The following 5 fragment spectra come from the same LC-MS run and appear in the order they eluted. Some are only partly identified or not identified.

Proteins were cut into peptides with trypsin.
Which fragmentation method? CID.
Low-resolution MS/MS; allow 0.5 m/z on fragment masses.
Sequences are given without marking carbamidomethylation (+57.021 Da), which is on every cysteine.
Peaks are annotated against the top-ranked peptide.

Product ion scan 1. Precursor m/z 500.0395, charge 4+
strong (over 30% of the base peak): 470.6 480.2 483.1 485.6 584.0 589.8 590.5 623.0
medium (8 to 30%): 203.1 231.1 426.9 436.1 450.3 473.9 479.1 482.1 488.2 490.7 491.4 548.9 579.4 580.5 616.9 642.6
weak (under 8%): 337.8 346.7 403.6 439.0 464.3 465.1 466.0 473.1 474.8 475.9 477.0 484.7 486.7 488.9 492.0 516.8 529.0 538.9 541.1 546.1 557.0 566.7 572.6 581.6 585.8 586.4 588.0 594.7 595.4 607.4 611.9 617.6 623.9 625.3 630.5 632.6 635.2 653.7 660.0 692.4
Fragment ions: 589.8: y15+++ | 623.0: y16+++ | 473.9: b12+++ | 579.4: y5 | 436.1: b11+++ | 203.1: a2 | 450.3: y4 | 231.1: b2 | 692.4: y6
Top candidate: MVVELLHKEIILETTTK - 95%

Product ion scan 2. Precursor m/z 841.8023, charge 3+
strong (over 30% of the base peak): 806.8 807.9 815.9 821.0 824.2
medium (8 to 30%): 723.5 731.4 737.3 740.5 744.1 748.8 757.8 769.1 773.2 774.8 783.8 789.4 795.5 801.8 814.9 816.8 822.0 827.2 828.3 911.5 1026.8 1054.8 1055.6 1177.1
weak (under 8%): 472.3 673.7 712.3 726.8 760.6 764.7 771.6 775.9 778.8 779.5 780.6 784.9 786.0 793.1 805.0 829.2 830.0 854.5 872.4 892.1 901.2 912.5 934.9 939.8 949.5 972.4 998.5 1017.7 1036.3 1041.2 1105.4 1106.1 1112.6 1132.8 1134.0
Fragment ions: 824.2: b16++ | 1026.8: y20++ | 472.3: b4
Top candidate: EKTLGKDHPAVAATLNNLAVLYGK - 90%

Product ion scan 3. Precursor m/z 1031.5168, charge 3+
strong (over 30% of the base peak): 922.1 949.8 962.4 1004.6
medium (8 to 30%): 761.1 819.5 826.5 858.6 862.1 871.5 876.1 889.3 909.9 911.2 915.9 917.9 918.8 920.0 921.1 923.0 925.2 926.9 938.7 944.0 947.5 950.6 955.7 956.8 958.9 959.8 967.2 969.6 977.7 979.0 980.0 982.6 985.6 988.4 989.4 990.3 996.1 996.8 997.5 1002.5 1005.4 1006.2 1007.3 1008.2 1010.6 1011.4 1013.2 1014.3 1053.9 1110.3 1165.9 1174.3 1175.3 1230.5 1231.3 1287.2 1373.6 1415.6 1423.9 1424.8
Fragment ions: 949.8: y25+++ | 1423.9: y25++ | 1174.3: y20++ | 1110.3: y19++ | 761.1: y13++ | 819.5: y8 | 876.1: y15++ | 947.5: y9 | 1287.2: y22++
Top candidate: FVTGDIIQIINKDDSNWWQGRVEGSSK - 99%

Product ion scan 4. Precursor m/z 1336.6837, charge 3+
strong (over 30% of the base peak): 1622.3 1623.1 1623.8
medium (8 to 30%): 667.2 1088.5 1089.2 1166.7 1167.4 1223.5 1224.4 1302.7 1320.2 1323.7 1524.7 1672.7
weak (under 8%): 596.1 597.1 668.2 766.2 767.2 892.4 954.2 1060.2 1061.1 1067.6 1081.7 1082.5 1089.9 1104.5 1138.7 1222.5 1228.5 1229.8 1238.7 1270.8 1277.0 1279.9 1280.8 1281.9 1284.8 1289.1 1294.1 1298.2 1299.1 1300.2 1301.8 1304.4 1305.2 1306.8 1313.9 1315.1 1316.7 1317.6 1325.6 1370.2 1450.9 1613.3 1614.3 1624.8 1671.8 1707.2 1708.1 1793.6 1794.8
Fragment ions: 1622.3: y29++ | 1223.5: y22++ | 667.2: b7 | 1088.5: y19++ | 1166.7: y21++ | 596.1: b6 | 1104.5: y9 | 892.4: y7 | 766.2: b8 | 668.2: b7 M+1
Top candidate: [-17.0265]-QALQGDAVPVFDLLILGVGPDGHTCSLFPDHPLLQER - 90%

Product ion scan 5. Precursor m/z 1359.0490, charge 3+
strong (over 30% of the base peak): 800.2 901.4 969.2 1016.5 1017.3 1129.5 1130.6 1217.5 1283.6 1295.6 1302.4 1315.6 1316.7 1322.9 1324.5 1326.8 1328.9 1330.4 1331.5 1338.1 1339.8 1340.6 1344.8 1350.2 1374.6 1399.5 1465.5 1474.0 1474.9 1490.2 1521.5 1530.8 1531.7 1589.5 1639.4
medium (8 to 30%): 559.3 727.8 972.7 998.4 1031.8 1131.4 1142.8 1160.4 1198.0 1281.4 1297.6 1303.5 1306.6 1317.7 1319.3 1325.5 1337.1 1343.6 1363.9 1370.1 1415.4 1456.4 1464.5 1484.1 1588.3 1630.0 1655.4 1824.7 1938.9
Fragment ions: 1129.5: y11 | 1315.6: y13 | 1316.7: y13 M+1 | 1530.8: b28++ | 1016.5: y10 | 1130.6: y11 M+1 | 1474.0: b27++ | 969.2: b17++ | 1324.5: b24++ | 901.4: y9 | 800.2: y8 | 1017.3: y10 M+1 | 1283.6: y36+++ | 1464.5: b13 or b27-H2O++ | 1306.6: y25++ | 998.4: y10-H2O | 1415.4: b26-H2O++ | 1588.3: b29++
Top candidate: LNAFGNAFLNRFVCAQLPNAVLESISVIDTPGILSGEK - 60%